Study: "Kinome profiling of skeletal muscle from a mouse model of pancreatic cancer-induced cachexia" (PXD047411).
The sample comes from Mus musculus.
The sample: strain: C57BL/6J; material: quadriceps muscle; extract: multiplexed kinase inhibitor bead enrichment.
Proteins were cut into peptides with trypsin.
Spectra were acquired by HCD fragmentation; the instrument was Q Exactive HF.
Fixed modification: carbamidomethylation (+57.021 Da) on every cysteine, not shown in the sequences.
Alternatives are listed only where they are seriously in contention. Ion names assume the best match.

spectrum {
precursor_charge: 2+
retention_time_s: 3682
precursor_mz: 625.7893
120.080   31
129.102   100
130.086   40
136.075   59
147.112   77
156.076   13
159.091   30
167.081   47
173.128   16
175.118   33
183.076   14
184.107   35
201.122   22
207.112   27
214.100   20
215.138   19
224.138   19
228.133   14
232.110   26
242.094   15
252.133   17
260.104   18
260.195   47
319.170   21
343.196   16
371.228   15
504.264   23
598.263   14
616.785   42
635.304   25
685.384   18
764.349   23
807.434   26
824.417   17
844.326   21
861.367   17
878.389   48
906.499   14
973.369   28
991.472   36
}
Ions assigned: y1 147.112, y2 260.195, y4 504.264, y5 635.304, y6 764.349, y7 878.389, y8 991.472, b2 260.104, y1-H2O 129.102, y1-NH3 130.086, y3-H2O 371.228, y7-NH3 861.367, b2-H2O 242.094, b5-H2O 598.263, b7-H2O 844.326, b8-H2O 973.369, a2 232.110, parent-H2O²⁺ 616.785, LN internal 228.133
Peptide matches:
1. QMLNEMDELK (prob. 99%)
PTMs: none; Molecular formula: C51H87N13O19S2; Calculated monoisotopic mass: 1249.5683 Da; Precursor error: -3.4 ppm; Bonds covered: 7 of 9; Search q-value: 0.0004; Source protein: AMP deaminase 1 (Ampd1, Q3V1D3); Protein positions: 273-282; Specificity: one end was not made by the enzyme; Residues whose order the peaks leave open: Q1-M2, D7-E8